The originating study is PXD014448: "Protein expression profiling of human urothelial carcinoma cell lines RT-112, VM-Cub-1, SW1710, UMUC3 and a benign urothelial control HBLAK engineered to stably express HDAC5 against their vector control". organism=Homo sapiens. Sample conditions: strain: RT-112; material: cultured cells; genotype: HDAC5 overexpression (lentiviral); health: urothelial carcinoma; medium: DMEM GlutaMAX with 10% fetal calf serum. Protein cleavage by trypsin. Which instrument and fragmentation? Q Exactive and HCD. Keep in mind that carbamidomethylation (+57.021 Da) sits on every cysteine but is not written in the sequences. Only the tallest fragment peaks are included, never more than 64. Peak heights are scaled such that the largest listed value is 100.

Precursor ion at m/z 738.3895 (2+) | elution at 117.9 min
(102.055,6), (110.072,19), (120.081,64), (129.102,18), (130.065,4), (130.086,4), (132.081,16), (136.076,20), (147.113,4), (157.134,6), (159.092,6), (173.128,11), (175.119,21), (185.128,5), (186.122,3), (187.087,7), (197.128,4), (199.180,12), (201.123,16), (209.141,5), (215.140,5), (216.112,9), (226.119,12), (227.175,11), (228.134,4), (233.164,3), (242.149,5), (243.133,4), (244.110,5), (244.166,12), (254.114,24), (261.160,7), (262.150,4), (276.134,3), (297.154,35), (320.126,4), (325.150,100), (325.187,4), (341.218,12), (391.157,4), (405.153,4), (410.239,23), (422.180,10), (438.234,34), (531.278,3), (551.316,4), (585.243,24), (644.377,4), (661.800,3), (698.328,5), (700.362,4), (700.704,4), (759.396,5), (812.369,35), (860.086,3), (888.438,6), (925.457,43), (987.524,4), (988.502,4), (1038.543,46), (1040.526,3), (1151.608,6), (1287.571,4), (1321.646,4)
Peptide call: [-17.0265]-QAAAIILNIYCSR [99%]
Mods: cyclisation to pyroglutamate on the N-terminus
Precursor error: +2.9 ppm
Cleavages seen: 10 of 12
From protein: Stalled ribosome sensor GCN1 (GCN1, Q92616)
Location: 2169-2181
Species: Homo sapiens
Stretches of unproven order: Q1-A3
Labelled peaks:
m/z 136.076: immonium Y
m/z 157.134: AI-CO internal
m/z 175.119: y1
m/z 185.128: AI internal
m/z 199.180: II-CO internal
m/z 226.119: a3
m/z 227.175: II internal
m/z 228.134: LN internal
m/z 254.114: b3
m/z 262.150: y2
m/z 297.154: a4
m/z 325.150: b4
m/z 341.218: ILN internal
m/z 405.153: y3-NH3
m/z 410.239: a5
m/z 422.180: y3
m/z 438.234: b5
m/z 551.316: b6
m/z 585.243: y4
m/z 698.328: y5
m/z 812.369: y6
m/z 925.457: y7
m/z 1038.543: y8
m/z 1151.608: y9